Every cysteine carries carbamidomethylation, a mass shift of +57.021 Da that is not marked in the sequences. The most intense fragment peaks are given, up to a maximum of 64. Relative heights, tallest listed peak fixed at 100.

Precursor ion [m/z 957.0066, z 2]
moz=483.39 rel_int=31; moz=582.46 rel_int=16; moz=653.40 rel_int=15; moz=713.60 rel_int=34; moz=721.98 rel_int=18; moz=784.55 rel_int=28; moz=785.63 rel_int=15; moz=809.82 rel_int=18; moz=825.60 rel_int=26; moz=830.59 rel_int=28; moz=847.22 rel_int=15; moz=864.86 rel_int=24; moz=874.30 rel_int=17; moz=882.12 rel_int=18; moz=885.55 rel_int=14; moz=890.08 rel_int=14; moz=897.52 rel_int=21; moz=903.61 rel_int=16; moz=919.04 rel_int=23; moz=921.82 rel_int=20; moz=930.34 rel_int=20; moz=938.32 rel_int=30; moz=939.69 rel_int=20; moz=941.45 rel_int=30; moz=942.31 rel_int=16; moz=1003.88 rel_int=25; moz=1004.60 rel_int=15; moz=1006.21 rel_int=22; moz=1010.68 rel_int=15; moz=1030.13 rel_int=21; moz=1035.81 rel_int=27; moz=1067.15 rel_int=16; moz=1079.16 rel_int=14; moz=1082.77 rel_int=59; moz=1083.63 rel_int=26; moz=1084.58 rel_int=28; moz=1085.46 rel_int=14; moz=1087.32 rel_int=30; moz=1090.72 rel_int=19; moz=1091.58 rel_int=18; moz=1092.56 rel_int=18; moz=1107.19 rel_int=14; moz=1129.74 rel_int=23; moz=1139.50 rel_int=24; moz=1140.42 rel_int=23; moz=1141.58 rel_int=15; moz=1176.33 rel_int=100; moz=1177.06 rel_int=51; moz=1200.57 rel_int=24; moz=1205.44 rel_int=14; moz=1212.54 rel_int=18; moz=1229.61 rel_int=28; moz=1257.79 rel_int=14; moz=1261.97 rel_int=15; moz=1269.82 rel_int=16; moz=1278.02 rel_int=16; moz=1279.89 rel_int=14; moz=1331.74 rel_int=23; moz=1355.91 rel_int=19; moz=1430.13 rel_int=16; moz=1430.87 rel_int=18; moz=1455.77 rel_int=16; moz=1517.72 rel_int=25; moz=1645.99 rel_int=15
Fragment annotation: 483.39: y4; 582.46: y5 +V; 713.60: y6 +M; 784.55: y7 +A; 897.52: y8 +L; 1010.68: y9 +I; 1355.91: y12 +TDE; 903.61: b8; 1129.74: b10 +IL; 1200.57: b11 +A; 1331.74: b12 +M; 1430.87: b13 +V; 1517.72: b14 +S; 1645.99: b15 +Q; 885.55: b8-18; 785.63: y7+i
Proposed peptide: SIEEVTDEILAMVSQIK(+8)
P(correct): 0.99
Calculated mass: 1911.9954 Da
Precursor error: +1.7 ppm
Share of listed intensity explained: 24%
Bond coverage: 9 of 16
Precursor neutral mass: 1911.999 Da

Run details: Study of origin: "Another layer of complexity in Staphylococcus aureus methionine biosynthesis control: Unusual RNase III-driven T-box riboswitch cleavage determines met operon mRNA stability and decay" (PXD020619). The sample under study is from Staphylococcus aureus subsp. aureus str. Newman. The proteins were cleaved with trypsin. Frag. method: CID. Expect fragment mass errors of up to 0.5 m/z.